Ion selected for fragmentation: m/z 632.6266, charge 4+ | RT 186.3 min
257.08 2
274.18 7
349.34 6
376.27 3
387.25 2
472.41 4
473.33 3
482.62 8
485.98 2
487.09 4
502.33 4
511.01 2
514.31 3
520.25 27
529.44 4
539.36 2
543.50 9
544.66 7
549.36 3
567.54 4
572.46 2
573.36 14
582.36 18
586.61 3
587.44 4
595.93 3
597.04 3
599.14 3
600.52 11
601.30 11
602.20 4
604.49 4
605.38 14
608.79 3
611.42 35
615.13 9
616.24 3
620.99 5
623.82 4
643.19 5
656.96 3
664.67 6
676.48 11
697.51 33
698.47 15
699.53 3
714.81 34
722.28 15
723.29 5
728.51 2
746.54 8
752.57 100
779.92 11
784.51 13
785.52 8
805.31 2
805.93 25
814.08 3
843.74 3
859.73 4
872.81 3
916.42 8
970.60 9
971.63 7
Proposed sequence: IC[+57.0215]LDILK[+229.1629]DK[+229.1629]WSPALQIR
Assignment confidence: 0.99
PTMs: carbamidomethylation on C2, a TMT 6/10/11-plex tag on K7 and a TMT 6/10/11-plex tag on K9
Share of listed intensity explained: 61%
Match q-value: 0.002
Source protein: Ubiquitin-conjugating enzyme E2 N (UBE2N, P61088)
Neutral mass: 2526.477 Da
Peak labels:
274.18 b2
387.25 b3
485.98 y8^2
502.33 b4
520.25 b9^3
529.44 y4
543.50 b7^2
582.36 b10^3 or y5-H2O
600.52 y5
611.42 b11^3
676.48 y13^3
697.51 y6
698.47 y6 13C
714.81 y14^3
722.28 y10^2
728.51 b6
752.57 y15^3
784.51 y7
785.52 y7 13C
970.60 y8
971.63 y8 13C

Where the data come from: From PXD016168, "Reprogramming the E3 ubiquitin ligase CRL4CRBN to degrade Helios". Species sampled: Homo sapiens. Recorded for this sample: run type: fraction series; strain: Jurkat; material: cells; health: T-cell acute lymphoblastic leukemia cell line; time: 4 hours; tmt channels: vehicle (DMSO) x3, ALV1 1 µM, ALV2 1 µM; fraction: 14. Digestion: trypsin. Instrument = Orbitrap Fusion Lumos; fragmentation = CID. The fragment scans are low resolution (about ±0.5 m/z).